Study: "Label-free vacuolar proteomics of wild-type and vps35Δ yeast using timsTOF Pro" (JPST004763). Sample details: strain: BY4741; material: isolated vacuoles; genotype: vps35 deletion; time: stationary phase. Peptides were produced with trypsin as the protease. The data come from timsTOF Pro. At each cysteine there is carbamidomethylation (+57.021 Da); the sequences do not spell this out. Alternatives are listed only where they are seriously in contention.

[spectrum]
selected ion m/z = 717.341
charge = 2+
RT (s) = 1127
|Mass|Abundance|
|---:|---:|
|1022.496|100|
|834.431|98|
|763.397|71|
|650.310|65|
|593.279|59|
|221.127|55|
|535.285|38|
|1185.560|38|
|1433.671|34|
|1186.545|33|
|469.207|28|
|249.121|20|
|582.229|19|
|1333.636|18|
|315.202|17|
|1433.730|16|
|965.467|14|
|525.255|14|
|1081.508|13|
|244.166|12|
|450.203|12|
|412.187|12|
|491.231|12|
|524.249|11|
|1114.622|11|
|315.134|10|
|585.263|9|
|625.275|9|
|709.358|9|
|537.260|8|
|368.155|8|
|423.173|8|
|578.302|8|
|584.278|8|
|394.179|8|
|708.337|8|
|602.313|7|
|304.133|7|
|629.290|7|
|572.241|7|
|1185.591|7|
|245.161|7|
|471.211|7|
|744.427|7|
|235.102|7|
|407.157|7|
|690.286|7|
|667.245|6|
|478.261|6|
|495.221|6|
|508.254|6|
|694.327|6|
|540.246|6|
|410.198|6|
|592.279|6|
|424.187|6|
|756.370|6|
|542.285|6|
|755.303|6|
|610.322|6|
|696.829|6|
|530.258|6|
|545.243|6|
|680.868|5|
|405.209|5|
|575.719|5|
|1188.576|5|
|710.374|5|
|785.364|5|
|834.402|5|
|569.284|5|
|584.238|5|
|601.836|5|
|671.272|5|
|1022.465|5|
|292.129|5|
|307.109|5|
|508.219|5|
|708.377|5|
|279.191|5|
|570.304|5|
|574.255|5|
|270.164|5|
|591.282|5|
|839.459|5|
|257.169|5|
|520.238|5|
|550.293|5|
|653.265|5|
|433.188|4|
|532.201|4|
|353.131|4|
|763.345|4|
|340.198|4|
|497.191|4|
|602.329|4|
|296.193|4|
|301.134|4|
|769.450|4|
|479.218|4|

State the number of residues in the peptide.
13 residues in total.

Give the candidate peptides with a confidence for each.
1. TFYGMALDGYAPK (high)

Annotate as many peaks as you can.
ion	m/z
y10	1022.496
y8	834.431
y7	763.397
y6	650.310
y11^2	593.279
a2	221.127
y5	535.285
y11	1185.560
prec	1433.671
b4	469.207
b2	249.121
b5-H2O	582.229
y3	315.202
y9	965.467
y2	244.166
b3	412.187
y11-H2O^2	584.278
b3-H2O	394.179
prec-H2O^2	708.337
internal DGYA	407.157
y4	478.261
internal GYA	292.129
b6-H2O	653.265

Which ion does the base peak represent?
What appears at m/z 1022.496 is y10, namely the last 10 residues (GMALDGYAPK), charge 1+.

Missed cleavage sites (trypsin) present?
It has none.

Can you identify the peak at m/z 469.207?
Peak m/z 469.207 -> b4: the first 4 residues (TFYG), charge 1+.